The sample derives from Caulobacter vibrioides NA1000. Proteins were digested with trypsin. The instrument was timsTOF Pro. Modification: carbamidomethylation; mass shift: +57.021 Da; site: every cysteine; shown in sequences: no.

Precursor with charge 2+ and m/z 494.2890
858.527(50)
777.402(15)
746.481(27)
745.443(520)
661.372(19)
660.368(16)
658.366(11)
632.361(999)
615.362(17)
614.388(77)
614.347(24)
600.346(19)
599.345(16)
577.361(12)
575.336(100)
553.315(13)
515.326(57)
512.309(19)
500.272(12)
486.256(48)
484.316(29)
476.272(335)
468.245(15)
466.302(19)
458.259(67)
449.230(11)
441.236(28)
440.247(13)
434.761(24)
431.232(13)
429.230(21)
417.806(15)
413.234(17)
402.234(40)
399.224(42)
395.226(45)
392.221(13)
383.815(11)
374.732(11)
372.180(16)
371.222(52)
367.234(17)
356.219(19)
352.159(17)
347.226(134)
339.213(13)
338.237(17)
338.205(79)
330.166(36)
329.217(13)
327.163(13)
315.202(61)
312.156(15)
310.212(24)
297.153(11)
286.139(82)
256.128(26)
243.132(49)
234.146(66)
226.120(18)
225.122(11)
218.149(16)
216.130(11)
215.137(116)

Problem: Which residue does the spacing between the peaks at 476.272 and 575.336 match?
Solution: The spacing comes out at 99.064. That corresponds to valine (V), residue mass 99.068.

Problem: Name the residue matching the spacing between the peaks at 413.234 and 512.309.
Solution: Observed difference: 99.075. Matching residue: valine (V). Residue mass: 99.068.

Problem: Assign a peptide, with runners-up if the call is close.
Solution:
1) ELLGVELSK	99%

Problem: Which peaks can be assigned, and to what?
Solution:
215.14  a2
216.13  y2-H2O
225.12  b2-H2O
234.15  y2
243.13  b2
286.14  GVE internal
312.16  ELS-H2O internal
329.22  y3-H2O
330.17  ELS internal
338.21  b3-H2O
347.23  y3
356.22  b3
395.23  b4-H2O
399.22  LGVE internal
413.23  b4
429.23  VELS internal
458.26  y4-H2O
476.27  y4
512.31  b5
575.34  y5
614.35  y6-H2O
632.36  y6
745.44  y7
858.53  y8

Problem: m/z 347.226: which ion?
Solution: Assignment for m/z 347.226: y3, i.e. the last 3 residues (LSK), charge 1+.

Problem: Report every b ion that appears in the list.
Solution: b2, b3, b4 and b5.

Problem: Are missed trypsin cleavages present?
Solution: Missed cleavages: none.

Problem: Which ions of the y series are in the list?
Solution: y2, y3, y4, y5, y6, y7 and y8.